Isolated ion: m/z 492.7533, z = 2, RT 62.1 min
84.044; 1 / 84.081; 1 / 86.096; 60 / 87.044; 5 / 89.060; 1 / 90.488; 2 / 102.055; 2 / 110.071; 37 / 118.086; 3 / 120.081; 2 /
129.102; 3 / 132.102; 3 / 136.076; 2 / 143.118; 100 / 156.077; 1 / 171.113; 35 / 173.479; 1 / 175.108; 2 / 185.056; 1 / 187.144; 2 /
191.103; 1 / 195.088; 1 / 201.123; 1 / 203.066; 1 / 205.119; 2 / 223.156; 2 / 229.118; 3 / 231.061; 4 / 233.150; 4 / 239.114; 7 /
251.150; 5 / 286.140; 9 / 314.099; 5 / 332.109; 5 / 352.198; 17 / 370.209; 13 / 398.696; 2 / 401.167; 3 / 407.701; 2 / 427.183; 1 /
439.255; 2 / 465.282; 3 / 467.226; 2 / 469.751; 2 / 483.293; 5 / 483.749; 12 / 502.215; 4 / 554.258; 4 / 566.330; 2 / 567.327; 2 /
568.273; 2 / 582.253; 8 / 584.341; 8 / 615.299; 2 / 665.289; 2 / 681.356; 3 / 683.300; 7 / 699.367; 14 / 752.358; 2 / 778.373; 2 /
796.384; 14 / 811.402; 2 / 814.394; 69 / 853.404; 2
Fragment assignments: 132.102 (y(1)), 233.150 (y(2)), 370.209 (y(3)), 483.293 (y(4)), 584.341 (y(5)), 699.367 (y(6)), 814.394 (y(7)), 407.701 (y(7)²⁺), 171.113 (b(2)), 286.140 (b(3)), 401.167 (b(4)), 502.215 (b(5)), 615.299 (b(6)), 752.358 (b(7)), 853.404 (b(8)), 352.198 (y(3)-H2O), 465.282 (y(4)-H2O), 566.330 (y(5)-H2O), 681.356 (y(6)-H2O), 796.384 (y(7)-H2O), 398.696 (y(7)-H2O²⁺), 143.118 (a(2)), 483.749 (prec-H2O²⁺), 201.123 (internal-LD-CO), 203.066 (internal-DD-CO), 223.156 (internal-LH-CO), 229.118 (internal-LD), 231.061 (internal-DD), 239.114 (internal-HT), 251.150 (internal-LH), 314.099 (internal-DDT-H2O), 332.109 (internal-DDT), 467.226 (internal-DTLH), 86.096 (immonium L/I), 110.071 (immonium H)
Leading candidate: GLDDTLHTI, probability 99%
PTMs: none
Molecular formula: C42H69N11O16
Monoisotopic mass: 983.4924 Da
Backbone bonds with an ion: 7 of 8
From protein: Selenocysteine insertion sequence-binding protein 2 (SECISBP2, Q96T21)
Protein positions: 706-714
Organism: Homo sapiens

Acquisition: This sample is of Homo sapiens origin. Sample conditions: run type: fraction series; strain: SK-N-MC expressing HLA-A*02:01; material: cells; health: Ewing sarcoma; treatment: interferon gamma; dose: 100 IU/mL; time: 24 h; extract: HLA class I peptides (bb7.2 immunoprecipitation); fraction: 9. No protease was added before measurement. Data were collected with HCD fragmentation on Orbitrap Fusion.